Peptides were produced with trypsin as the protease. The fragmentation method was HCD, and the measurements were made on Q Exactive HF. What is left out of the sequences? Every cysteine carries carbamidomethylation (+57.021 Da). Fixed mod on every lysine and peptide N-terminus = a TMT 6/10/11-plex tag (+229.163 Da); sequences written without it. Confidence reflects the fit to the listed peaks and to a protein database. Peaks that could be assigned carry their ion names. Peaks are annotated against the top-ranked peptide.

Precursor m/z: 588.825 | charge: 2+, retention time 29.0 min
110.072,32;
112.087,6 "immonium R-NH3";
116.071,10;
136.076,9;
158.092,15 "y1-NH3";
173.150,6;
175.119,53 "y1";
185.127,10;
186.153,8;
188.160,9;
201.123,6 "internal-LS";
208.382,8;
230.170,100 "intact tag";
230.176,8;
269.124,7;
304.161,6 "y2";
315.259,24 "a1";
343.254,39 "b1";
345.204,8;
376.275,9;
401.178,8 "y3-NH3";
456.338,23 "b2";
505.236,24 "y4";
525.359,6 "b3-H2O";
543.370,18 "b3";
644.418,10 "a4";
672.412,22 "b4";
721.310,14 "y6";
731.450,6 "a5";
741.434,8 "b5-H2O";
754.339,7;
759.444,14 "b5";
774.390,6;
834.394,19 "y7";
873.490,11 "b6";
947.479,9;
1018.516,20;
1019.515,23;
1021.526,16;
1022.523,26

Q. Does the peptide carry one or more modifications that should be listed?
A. None.

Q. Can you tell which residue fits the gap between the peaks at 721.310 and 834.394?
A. Difference 113.084, in line with leucine or isoleucine (L/I) (residue mass 113.084).

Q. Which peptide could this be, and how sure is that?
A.
1. LLSESNER [0.99]

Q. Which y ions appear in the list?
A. y1, y2, y4, y6 and y7.

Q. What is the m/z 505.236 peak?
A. What appears at m/z 505.236 is y4, namely the last 4 residues (SNER), charge 1+.